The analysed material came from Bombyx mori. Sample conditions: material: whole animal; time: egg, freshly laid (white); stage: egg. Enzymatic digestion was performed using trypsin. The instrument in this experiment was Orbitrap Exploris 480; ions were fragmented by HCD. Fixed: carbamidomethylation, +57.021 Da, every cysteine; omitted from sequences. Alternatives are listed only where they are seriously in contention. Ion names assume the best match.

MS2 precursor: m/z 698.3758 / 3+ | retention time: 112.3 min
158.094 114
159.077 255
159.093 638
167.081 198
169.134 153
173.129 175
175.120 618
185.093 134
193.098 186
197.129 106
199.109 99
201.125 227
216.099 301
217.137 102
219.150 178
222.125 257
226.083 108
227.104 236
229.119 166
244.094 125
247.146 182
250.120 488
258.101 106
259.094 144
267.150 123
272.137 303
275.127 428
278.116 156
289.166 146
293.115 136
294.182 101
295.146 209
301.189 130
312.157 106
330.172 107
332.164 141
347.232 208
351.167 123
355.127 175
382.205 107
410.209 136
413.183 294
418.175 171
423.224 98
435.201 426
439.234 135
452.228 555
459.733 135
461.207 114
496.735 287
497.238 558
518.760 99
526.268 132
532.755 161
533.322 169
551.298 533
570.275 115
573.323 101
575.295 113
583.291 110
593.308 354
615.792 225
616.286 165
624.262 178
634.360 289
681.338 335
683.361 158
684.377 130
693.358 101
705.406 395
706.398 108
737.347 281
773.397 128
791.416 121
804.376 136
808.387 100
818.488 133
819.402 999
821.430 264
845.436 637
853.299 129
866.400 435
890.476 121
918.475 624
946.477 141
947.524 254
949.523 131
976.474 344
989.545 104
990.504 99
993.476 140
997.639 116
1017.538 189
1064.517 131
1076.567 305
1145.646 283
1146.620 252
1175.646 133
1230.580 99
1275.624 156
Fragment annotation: 347.232 y(3), 533.322 y(4), 634.360 y(5), 705.406 y(6), 818.488 y(7), 947.524 y(8), 1076.567 y(9), 1175.646 y(10), 593.308 b(5), 819.402 b(7), 410.209 b(7)^2, 918.475 b(8), 459.733 b(8)^2, 1017.538 b(9), 1275.624 b(11), 693.358 y(12)-H2O^2, 575.295 b(5)-H2O, 890.476 a(8), 989.545 a(9), 159.093 immonium W
Proposed peptide: RFTSTPEVVEELATWSLK - 99%
PTMs: none; Molecular formula: C95H149N23O30; Calculated monoisotopic mass: 2092.0841 Da; Backbone bonds with an ion: 10 of 17; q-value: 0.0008; Precursor neutral mass: 2092.106 Da; Order taken from the database: R1-T5, P6-E7, S16-K18